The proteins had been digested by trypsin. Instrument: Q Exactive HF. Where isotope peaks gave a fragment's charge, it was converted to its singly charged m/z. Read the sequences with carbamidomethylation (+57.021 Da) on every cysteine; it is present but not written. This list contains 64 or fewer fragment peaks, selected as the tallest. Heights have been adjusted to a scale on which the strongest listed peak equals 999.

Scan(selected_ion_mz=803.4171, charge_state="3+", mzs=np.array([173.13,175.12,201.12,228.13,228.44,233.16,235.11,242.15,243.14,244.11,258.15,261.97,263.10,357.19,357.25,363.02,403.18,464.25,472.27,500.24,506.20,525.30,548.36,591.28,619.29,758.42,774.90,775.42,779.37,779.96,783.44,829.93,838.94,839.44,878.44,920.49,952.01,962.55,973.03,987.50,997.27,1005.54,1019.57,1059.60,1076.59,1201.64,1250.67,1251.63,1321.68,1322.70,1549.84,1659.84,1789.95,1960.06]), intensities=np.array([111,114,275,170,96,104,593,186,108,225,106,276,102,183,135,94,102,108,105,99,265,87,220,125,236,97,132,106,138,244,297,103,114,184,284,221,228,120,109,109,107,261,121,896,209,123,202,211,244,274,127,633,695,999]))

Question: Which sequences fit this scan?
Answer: N(+0.98)FWGLIQNLATTQHGLLSHEK (confidence 95%)

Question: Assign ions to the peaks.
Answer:
173.13  internal LS-CO
201.12  internal LS
228.13  internal NL
235.11  a2+
242.15  internal IQ
244.11  internal WG
258.15  y2-H2O+
263.10  b2+
357.19  internal WGL
500.24  y4+
506.20  b4+
619.29  b5+
774.90  y14++
783.44  y7+
829.93  y15-H2O++
838.94  y15++
839.44  y15++ isotope
920.49  y8+
952.01  y17++
1250.67  y11+
1321.68  y12+
1659.84  y15-NH3+
1789.95  y16+
1960.06  y18+